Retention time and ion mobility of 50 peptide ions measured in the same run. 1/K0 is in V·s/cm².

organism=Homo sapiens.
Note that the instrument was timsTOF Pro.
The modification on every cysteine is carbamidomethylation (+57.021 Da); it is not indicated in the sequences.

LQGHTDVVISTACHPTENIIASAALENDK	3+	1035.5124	61.2	1.081
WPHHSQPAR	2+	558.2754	4.7	0.855
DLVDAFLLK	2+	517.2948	87.3	0.859
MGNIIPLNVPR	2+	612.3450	66.3	0.935
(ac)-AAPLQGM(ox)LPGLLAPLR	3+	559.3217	80.8	0.846
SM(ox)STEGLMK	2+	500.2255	22.8	0.842
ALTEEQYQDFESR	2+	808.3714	44.6	1.040
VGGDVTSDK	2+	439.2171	10.2	0.779
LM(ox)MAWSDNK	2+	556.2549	43.0	0.874
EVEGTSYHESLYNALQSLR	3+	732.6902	69.2	1.010
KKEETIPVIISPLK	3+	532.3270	52.9	0.881
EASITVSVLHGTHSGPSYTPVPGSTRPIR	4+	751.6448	51.7	1.026
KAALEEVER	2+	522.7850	20.5	0.851
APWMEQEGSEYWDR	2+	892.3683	61.7	1.090
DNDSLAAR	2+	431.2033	15.7	0.770
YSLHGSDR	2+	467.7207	9.6	0.810
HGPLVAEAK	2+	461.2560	13.4	0.833
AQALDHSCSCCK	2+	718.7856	9.0	0.972
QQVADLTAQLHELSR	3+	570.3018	57.9	0.895
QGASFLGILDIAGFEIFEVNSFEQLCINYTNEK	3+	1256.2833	114.5	1.147
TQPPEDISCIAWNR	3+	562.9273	58.7	0.818
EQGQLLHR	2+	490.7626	16.4	0.840
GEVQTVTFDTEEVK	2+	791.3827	50.0	1.072
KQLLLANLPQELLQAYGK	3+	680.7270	91.4	0.894
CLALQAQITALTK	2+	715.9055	70.0	1.012
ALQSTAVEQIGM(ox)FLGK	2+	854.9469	80.2	1.190
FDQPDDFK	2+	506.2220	36.1	0.835
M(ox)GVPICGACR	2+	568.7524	30.1	0.877
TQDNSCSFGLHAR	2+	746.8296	28.2	1.017
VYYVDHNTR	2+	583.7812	19.8	0.893
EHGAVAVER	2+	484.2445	7.4	0.812
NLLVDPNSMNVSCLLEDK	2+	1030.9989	88.6	1.215
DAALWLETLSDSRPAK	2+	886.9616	74.1	1.163
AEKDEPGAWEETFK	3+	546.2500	44.0	0.810
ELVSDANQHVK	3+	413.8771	21.9	0.758
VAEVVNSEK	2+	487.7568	18.6	0.835
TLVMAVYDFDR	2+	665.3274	71.8	0.975
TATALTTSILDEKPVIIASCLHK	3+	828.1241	72.6	1.095
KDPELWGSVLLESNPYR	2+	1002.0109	76.4	1.164
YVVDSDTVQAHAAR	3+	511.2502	31.8	0.810
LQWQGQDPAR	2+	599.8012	35.2	0.897
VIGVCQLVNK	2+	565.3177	48.4	0.905
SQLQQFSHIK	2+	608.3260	32.2	0.944
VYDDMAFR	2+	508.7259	42.7	0.855
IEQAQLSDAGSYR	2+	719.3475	36.8	0.988
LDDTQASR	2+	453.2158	6.1	0.791
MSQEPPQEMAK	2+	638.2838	26.4	0.923
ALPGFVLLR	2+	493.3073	76.2	0.859
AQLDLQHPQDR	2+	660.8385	57.4	0.954
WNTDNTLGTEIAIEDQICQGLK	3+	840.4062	89.4	1.027